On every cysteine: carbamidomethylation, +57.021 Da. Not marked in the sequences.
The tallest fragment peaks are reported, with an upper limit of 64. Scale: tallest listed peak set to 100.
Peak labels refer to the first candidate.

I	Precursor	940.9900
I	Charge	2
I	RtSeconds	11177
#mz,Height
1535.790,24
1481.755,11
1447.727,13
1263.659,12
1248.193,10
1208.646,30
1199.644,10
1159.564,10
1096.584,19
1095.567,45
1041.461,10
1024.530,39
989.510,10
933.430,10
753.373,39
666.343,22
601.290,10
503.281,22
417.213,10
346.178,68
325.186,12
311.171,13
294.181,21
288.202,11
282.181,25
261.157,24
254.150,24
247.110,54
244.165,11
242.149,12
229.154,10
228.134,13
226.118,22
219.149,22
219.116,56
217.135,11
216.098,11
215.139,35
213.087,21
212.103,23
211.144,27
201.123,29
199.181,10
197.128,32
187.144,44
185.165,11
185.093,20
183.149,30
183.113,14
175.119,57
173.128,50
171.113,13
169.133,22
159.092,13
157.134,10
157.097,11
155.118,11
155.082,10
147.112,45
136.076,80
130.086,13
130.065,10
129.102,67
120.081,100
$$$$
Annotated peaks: 129.102 (y1-H2O) | 130.086 (y1-NH3) | 136.076 (Imm-Y) | 147.112 (y1) | 183.113 (b2-CH4SO) | 219.116 (a2) | 247.110 (b2) | 261.157 (y2) | 282.181 (b3-CH4SO) | 346.178 (b3) | 417.213 (b4) | 503.281 (y4) | 666.343 (y5) | 753.373 (y6) | 1024.530 (y9) | 1095.567 (y10) | 1208.646 (y11) | 1447.727 (y13-NH3) | 1535.790 (y14)
Best hit: M[Oxidation]VVAQQLASALSYLENK
Posterior probability: 0.99
Other candidates: none in contention
Calculated monoisotopic mass: 1879.9713 Da
Mass error: -3.1 ppm
Bond coverage: 11 of 16
From protein: Non-receptor tyrosine-protein kinase TYK2 (TYK2, P29597)
Protein positions: 712-728
Taxon: Homo sapiens
Measured neutral mass: 1879.965 Da

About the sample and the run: Source organism: Homo sapiens. Protein digestion was performed with trypsin. Method used for fragmentation: HCD.